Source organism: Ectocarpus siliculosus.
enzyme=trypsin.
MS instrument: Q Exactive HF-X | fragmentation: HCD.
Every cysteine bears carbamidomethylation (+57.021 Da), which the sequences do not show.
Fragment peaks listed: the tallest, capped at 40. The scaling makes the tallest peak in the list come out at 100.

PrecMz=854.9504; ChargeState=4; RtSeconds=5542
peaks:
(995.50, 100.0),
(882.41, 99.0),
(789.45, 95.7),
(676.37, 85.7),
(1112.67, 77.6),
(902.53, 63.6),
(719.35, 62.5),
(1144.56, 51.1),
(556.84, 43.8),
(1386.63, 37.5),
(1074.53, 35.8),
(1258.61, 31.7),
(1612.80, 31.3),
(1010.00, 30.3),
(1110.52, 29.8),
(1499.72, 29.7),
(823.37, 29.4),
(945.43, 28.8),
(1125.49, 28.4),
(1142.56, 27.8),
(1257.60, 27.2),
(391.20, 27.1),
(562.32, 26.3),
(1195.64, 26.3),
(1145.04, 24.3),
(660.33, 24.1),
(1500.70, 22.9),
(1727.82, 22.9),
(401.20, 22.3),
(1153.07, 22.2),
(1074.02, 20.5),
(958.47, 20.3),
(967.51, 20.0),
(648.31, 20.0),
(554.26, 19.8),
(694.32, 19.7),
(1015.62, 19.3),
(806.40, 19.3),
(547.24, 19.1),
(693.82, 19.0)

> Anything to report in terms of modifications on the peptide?
No reportable modification.

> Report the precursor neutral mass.
A neutral mass of 3415.772 Da follows from (m/z − 1.00728) × 4.

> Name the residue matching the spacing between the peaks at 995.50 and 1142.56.
Delta = 147.06; match: phenylalanine (F) (residue mass 147.07).

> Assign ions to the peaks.
562.32 = y6, 676.37 = y7 +N, 789.45 = y8 +L, 902.53 = y9 +L, 1015.62 = y10 +L, 1112.67 = y11 +P, 556.84 = y11++, 648.31 = b5, 719.35 = b6 +A, 882.41 = b7 +Y, 995.50 = b8 +I, 1142.56 = b9 +F, 1257.60 = b10 +D, 1386.63 = b11 +E, 693.82 = b11++, 1499.72 = b12 +L, 1612.80 = b13 +I, 1727.82 = b14 +D, 1010.00 = b16++ +KY, 1074.02 = b17++ +Q, 1153.07 = b19++ +AS, 1144.56 = b19-NH3++, 967.51 = a8, 694.32 = b11++ iso1, 1074.53 = b17++ iso1, 1258.61 = b10 iso1

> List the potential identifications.
RYQEAAYIFDELIDKYQASPLLLNSSAVAK
Certainty: confident, 99%

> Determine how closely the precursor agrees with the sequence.
From the calculated m/z, 854.9489, an error of +1.8 ppm follows.

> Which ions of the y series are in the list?
y6, y7, y8, y9, y10 and y11.